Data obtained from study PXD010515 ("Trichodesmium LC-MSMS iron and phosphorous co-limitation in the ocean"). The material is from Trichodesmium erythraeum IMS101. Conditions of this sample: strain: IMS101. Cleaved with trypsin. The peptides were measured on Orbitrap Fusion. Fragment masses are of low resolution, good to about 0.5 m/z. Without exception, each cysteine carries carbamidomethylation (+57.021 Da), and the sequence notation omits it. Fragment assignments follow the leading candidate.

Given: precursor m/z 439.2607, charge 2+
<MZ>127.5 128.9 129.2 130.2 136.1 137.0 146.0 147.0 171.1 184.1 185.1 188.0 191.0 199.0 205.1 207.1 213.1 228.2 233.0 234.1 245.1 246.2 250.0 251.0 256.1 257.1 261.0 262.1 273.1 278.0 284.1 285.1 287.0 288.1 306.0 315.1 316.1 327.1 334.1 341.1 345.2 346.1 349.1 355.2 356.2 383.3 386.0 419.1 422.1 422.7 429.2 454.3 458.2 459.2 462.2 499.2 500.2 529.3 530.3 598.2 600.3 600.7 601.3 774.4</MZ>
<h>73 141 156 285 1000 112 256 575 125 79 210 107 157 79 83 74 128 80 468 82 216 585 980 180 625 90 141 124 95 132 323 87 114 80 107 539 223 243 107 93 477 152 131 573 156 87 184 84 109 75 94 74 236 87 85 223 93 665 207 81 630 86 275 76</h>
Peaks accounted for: 147.0 [y1], 246.2 [y2], 345.2 [y3], 458.2 [y4], 529.3 [y5], 600.3 [y6], 278.0 [b2], 349.1 [b3], 228.2 [y2-H2O], 327.1 [y3-H2O], 261.0 [b2-NH3], 250.0 [a2], 136.1 [imm. Y], 459.2 [y4 isotope], 530.3 [y5 isotope]
Plausible peptides: {"NYAAIVVK": "firm, 99%"}
Formula: C41H68N10O11
Explained intensity: 43%
Bonds covered: 6 of 7
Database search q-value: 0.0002
From protein: Aminomethyltransferase (gcvT, Q113P0)
Measured neutral mass: 876.507 Da